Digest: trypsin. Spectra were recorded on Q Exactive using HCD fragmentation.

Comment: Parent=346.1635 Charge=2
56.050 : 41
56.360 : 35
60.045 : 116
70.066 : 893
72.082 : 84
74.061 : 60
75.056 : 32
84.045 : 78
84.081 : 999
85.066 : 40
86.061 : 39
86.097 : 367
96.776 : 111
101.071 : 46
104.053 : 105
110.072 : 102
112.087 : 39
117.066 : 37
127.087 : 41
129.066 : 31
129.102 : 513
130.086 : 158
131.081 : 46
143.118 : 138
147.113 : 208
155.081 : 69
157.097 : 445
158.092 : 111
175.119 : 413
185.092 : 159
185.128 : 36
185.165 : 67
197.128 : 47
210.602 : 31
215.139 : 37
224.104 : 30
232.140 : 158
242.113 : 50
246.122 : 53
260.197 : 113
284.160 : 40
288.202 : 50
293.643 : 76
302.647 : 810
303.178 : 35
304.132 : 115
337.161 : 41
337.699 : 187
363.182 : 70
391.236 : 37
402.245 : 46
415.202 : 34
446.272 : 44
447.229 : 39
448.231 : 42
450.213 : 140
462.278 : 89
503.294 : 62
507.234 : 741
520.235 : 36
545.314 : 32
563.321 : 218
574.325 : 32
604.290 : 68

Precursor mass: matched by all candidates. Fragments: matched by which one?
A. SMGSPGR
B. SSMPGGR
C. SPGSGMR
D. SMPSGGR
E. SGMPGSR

Which one? C, SPGSGMR.

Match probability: 90%
Ion assignments: 175.119 = y_1, 363.182 = y_3, 450.213 = y_4, 507.234 = y_5, 604.290 = y_6, 302.647 = y_6^2, 185.092 = b_2, 242.113 = b_3, 158.092 = y_1-NH3, 293.643 = y_6-H2O^2, 224.104 = b_3-H2O, 60.045 = a_1, 157.097 = a_2, 337.161 = precursor-H2O^2, 127.087 = internal PG-CO, 155.081 = internal PG, 70.066 = imm P, 104.053 = imm M, 112.087 = imm R-NH3